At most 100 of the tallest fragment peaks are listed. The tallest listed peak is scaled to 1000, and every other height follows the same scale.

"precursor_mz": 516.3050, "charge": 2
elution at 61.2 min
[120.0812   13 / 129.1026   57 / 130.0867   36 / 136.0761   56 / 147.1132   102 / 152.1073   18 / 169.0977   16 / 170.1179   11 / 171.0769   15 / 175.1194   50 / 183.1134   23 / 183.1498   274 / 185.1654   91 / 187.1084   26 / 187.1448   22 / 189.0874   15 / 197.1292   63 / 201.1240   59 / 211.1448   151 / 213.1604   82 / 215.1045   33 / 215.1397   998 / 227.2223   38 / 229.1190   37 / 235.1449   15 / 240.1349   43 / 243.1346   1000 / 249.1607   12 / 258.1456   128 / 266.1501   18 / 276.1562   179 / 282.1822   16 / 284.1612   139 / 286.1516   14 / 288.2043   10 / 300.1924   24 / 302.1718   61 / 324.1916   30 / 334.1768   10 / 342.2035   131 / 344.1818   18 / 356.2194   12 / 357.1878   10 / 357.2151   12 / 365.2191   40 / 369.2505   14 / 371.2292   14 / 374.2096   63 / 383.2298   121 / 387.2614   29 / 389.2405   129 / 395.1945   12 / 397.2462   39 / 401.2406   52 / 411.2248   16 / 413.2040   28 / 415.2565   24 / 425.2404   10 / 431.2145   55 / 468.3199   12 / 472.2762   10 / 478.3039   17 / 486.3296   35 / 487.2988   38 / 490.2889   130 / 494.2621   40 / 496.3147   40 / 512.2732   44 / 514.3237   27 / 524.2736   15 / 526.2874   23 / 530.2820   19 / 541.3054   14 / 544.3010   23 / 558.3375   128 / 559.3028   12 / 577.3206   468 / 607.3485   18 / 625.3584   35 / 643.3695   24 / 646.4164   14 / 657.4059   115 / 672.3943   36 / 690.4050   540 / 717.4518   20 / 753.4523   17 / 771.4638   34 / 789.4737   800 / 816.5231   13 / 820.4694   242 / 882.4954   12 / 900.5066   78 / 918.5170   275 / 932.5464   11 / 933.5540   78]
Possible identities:
#1 LEVLSTIEK	firm
Modified residues: none | Molecular formula: C46H82N10O16 | Matched intensity: 72% | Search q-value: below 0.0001 | Species: Danio rerio | Observed mass: 1030.595 Da | Order not fixed by the main ion series: none
Annotated peaks:
129.1026 y_1-H2O
130.0867 y_1-NH3
147.1132 y_1
171.0769 int(ST-H2O)
183.1134 int(LS-H2O)
185.1654 int(VL-CO)
189.0874 int(ST)
201.1240 int(LS)
213.1604 int(VL)
215.1397 a_2
229.1190 int(EV)
243.1346 b_2
258.1456 y_2-H2O
276.1562 y_2
282.1822 int(VLS-H2O)
284.1612 int(LST-H2O)
300.1924 int(VLS)
302.1718 int(LST)
324.1916 b_3-H2O
342.2035 b_3
344.1818 int(TIE)
371.2292 y_3-H2O
389.2405 y_3
401.2406 int(VLST)
415.2565 int(LSTI)
431.2145 int(STIE)
472.2762 y_4-H2O
490.2889 y_4
577.3206 y_5
625.3584 b_6-H2O
643.3695 b_6
672.3943 y_6-H2O
690.4050 y_6
771.4638 y_7-H2O
789.4737 y_7
900.5066 y_8-H2O
918.5170 y_8

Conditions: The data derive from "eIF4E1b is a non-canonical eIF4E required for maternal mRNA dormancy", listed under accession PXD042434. The material is from Danio rerio. Digestion enzyme: trypsin. How were the ions fragmented? By HCD.